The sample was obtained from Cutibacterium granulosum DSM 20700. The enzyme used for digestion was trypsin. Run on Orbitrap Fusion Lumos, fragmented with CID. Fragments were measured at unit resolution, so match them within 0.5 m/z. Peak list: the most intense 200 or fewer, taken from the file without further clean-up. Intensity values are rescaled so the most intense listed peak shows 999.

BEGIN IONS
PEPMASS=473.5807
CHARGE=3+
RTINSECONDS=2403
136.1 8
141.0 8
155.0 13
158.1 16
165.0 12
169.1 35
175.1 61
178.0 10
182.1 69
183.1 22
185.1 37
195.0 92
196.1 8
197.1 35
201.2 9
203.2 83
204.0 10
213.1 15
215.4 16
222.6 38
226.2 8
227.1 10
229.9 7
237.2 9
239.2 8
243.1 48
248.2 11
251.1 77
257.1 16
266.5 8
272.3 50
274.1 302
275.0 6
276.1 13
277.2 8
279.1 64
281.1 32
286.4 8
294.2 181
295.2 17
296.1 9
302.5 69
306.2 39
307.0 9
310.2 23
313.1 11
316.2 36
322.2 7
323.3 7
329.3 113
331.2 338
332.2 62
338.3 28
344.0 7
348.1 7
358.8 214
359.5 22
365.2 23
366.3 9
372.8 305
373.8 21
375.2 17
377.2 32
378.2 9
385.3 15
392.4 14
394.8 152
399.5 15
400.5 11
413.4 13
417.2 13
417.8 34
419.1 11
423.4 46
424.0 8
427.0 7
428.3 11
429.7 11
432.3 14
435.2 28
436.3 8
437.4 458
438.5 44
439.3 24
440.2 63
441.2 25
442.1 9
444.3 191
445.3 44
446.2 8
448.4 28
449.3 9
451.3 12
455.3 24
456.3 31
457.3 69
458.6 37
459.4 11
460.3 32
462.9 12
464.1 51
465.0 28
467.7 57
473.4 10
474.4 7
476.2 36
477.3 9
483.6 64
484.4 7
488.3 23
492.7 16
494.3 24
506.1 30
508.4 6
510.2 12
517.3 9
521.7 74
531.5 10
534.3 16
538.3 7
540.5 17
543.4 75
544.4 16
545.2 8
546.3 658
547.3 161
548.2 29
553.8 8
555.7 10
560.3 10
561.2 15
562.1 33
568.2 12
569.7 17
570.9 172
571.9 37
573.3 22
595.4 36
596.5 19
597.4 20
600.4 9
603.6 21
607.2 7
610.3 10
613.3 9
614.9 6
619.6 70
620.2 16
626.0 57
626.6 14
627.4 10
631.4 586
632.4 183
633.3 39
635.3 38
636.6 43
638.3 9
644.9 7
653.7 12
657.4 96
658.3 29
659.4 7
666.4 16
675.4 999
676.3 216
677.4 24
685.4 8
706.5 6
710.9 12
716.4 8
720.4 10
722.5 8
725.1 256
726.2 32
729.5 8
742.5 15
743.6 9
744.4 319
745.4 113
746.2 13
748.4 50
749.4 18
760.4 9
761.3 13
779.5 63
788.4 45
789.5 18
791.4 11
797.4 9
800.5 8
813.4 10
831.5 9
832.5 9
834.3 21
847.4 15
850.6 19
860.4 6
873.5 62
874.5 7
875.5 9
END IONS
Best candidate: FMRPVIEAGHVY
Certainty: 99%
Mods: none | Formula: C66H99N17O16S | Theoretical neutral mass: 1417.7176 Da | Mass error: +1.9 ppm | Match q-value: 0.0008 | Taxon: Cutibacterium granulosum | Cleavage: one end was not made by the enzyme | Residues whose order the peaks leave open: F1-M2, R3-P4, A8-H10
Peak annotations: y6 = 675.4; y5 = 546.3; b5 = 631.4; b7^2+ = 437.4; b6 = 744.4; b6^2+ = 372.8; y5^2+ = 274.1; y6 13C = 676.3; y8^2+ = 444.3; b5 13C = 632.4; y10^2+ = 570.9; y5 13C = 547.3; y7^2+ = 394.8; y6-H2O^2+ = 329.3; b6 13C = 745.4; y6-H2O = 657.4; y1 = 182.1; b2 = 279.1; b7 = 873.5; y7 = 788.4; y2 = 281.1; y6-H2O 13C = 658.3; y7 13C = 789.5; b7 13C = 874.5